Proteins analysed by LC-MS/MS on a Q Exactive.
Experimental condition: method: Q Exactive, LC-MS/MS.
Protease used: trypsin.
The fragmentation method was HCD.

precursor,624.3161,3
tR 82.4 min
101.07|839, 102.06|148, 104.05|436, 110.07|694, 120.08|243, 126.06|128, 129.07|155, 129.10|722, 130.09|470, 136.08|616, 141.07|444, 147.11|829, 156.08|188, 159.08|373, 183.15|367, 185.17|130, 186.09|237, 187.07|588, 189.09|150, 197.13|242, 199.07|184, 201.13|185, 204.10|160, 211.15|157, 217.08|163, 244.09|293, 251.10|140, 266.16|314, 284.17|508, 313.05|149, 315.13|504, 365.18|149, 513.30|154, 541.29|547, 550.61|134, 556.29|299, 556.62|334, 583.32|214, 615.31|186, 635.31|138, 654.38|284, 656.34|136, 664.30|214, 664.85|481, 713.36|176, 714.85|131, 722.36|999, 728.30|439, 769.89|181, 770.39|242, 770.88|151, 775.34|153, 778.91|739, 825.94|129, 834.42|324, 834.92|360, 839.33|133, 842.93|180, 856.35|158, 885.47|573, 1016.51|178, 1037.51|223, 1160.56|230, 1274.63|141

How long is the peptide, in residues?
Length: 15 residues.

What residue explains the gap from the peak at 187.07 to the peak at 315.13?
The two peaks differ by 128.06; this matches glutamine (Q), residue mass 128.06.

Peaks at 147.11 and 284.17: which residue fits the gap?
The separation is 137.06, consistent with histidine (H) at residue mass 137.06.

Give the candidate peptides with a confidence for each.
ADQLDYENFRHVVHK, probability 0.99

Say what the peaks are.
- 147.11: y1
- 284.17: y2
- 583.32: y9++
- 664.85: y10++
- 722.36: y11++
- 778.91: y12++
- 842.93: y13++
- 187.07: b2
- 315.13: b3
- 129.10: y1-H2O
- 130.09: y1-NH3
- 266.16: y2-H2O
- 713.36: y11-H2O++
- 770.39: y12-NH3++
- 834.42: y13-NH3++
- 159.08: a2
- 244.09: int DQ
- 101.07: imm(Q)
- 102.06: imm(E)
- 110.07: imm(H)
- 120.08: imm(F)
- 136.08: imm(Y)
- 834.92: y13-NH3++ 13C
Apparently also in the isolation window: GRPMVISSGMQSMDTM[Oxidation]K, charge 3, m/z 624.63; its peaks: b5 541.29, y6 728.30, b9 885.47, b10 1016.51